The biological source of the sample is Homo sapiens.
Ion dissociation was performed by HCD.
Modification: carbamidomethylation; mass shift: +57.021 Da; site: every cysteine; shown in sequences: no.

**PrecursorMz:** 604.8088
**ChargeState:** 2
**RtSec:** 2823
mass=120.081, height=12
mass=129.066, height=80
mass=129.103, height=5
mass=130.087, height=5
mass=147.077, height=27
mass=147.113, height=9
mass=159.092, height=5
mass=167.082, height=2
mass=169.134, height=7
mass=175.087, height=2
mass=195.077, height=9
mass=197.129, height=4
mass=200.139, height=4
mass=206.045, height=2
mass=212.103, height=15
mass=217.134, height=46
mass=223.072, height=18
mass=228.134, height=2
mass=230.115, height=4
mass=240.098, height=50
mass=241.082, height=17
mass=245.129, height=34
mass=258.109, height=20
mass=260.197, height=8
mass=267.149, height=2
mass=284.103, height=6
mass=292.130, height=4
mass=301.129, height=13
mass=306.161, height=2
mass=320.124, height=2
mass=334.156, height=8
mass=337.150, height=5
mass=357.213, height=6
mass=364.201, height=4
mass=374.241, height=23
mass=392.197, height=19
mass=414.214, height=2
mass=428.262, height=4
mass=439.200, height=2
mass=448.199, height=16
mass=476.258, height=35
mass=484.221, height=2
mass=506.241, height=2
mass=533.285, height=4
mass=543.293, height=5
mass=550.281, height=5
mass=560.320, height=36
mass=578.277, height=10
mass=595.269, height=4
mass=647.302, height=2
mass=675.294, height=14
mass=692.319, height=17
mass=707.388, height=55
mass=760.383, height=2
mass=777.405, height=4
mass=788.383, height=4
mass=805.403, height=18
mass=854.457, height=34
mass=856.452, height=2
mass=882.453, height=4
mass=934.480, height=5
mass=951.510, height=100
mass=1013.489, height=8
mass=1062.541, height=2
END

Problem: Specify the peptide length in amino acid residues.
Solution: 9 residues in total.

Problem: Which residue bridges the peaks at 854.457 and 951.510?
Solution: It works out to 97.053, which fits proline (P) (residue mass 97.053).

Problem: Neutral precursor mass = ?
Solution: 1207.603 Da, obtained as 2 × (m/z − 1.00728).

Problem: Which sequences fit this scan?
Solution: {"EQPFFWNIK": "high"}

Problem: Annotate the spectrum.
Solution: {"147.11": "y1", "260.20": "y2", "374.24": "y3", "560.32": "y4", "707.39": "y5", "854.46": "y6", "951.51": "y7", "476.26": "y7(2+)", "258.11": "b2", "129.10": "y1-H2O", "130.09": "y1-NH3", "357.21": "y3-NH3", "543.29": "y4-NH3", "934.48": "y7-NH3", "1062.54": "y8-NH3", "240.10": "b2-H2O", "241.08": "b2-NH3", "337.15": "b3-H2O", "484.22": "b4-H2O", "230.12": "a2", "200.14": "int(NI-CO)", "217.13": "int(PF-CO)", "228.13": "int(NI)", "245.13": "int(PF)", "301.13": "int(WN)", "306.16": "int(FW-CO)", "334.16": "int(FW)", "392.20": "int(PFF)", "414.21": "int(WNI)", "448.20": "int(FWN)", "578.28": "int(PFFW)", "595.27": "int(FFWN)", "692.32": "int(PFFWN)", "805.40": "int(PFFWNI)", "120.08": "F immonium", "159.09": "W immonium"}